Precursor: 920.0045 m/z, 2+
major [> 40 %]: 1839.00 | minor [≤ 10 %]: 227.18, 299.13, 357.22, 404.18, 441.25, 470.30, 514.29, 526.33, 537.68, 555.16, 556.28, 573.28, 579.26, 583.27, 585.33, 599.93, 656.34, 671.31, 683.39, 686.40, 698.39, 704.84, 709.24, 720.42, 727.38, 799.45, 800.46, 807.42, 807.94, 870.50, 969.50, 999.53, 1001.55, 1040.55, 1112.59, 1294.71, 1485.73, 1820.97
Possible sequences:
- IIKDDTIAEIAQQQPR (0.99)
Elemental formula: C79H135N23O27; Calculated mass: 1837.9898 Da; Intensity explained: 72%; Bonds covered: 8 of 15; Protein match: Ribonuclease D (rnd, Q57DZ9); Protein positions: 236-251; Precursor neutral mass: 1837.994 Da
Assignments: 227.18 (b2+) | 470.30 (b4+) | 585.33 (b5+) | 656.34 (y5+) | 727.38 (y6+) | 799.45 (b7+) | 870.50 (b8+) | 969.50 (y8+) | 999.53 (b9+) | 1040.55 (y9+) | 1294.71 (b12-NH3+) | 1839.00 (prec+)

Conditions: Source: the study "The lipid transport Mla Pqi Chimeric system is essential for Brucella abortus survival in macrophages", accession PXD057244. Organism of origin: Brucella abortus. Conditions of this sample: material: cell lysate; extract: Strep-tag affinity pull-down of MpcA (MagStrep XT beads). Cleaved with trypsin. MS/MS acquired on timsTOF Pro.